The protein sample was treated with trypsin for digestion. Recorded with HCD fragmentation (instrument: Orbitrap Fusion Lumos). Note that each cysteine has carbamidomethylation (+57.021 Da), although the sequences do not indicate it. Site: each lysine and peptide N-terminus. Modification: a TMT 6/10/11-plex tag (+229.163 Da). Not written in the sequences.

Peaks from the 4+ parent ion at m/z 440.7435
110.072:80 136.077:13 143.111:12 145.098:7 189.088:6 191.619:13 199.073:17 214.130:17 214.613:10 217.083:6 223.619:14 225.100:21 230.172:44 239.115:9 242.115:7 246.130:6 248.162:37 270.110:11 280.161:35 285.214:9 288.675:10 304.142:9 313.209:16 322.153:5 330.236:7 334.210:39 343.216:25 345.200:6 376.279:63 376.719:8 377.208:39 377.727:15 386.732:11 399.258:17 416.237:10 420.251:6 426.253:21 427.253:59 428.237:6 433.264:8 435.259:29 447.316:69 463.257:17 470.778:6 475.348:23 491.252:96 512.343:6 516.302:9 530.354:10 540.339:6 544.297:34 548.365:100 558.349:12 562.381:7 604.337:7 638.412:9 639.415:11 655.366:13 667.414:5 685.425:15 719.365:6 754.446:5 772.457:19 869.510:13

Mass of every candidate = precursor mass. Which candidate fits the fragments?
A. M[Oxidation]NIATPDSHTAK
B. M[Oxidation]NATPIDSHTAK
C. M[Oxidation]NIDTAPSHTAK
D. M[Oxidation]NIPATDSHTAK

M[Oxidation]NIDTAPSHTAK, choice C. For the b and y ions, the match counts are 10 for A, 9 for B, 14 for C and 10 for D.

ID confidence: 0.99
Interpreted peaks: 376.279 [y1], 447.316 [y2], 548.365 [y3], 685.425 [y4], 343.216 [y4^2], 772.457 [y5], 386.732 [y5^2], 869.510 [y6], 435.259 [y6^2], 470.778 [y7^2], 377.208 [b1], 491.252 [b2], 604.337 [b3], 719.365 [b4], 530.354 [y3-H2O], 667.414 [y4-H2O], 334.210 [y4-H2O^2], 754.446 [y5-H2O], 377.727 [y5-H2O^2], 426.253 [y6-H2O^2], 427.253 [b2-CH4SO], 540.339 [b3-CH4SO], 655.366 [b4-CH4SO], 463.257 [a2], 189.088 [int(DT-CO)], 199.073 [int(DT-H2O)], 217.083 [int(DT)], 225.100 [int(SH)], 239.115 [int(HT)], 304.142 [int(PSH-H2O)], 322.153 [int(PSH)], 110.072 [immonium H], 230.172 [tag ion]